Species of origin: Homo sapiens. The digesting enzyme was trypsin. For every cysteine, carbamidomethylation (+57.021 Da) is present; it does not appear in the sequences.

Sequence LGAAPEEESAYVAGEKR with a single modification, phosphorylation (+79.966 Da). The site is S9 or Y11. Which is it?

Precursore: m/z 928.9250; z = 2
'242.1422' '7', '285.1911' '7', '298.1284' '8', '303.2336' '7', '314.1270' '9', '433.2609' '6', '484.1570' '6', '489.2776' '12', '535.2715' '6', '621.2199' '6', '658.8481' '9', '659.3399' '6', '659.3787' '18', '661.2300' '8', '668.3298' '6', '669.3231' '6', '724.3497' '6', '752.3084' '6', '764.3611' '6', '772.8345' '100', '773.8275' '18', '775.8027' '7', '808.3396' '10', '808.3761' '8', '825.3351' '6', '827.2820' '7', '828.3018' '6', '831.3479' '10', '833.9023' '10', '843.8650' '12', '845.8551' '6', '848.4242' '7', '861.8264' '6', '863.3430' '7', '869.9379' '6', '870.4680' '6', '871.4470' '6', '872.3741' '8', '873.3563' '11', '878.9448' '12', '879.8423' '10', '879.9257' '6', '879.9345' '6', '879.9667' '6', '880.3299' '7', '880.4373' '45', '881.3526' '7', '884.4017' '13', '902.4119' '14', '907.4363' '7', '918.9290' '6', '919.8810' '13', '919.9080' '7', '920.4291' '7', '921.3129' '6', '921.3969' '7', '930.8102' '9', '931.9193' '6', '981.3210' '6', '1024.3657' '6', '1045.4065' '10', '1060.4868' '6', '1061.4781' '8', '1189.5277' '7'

What is seen for b9 at 884.4017 and y7 at 902.4119 fits Y11 and does not fit S9. Y11 bears the modification, and the peptide is LGAAPEEESAY(ph)VAGEKR.

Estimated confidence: 99%
Peak identities: 489.2776: y4, 659.3787: y6, 668.3298: b7, 772.8345: y13(2+), 808.3396: y14(2+), 843.8650: y15(2+), 872.3741: y16(2+), 879.9345: p-H3PO4(2+), 884.4017: b9, 902.4119: y7, 919.9080: p-H2O(2+), 920.4291: p-NH3(2+), 1060.4868: y9, 1189.5277: y10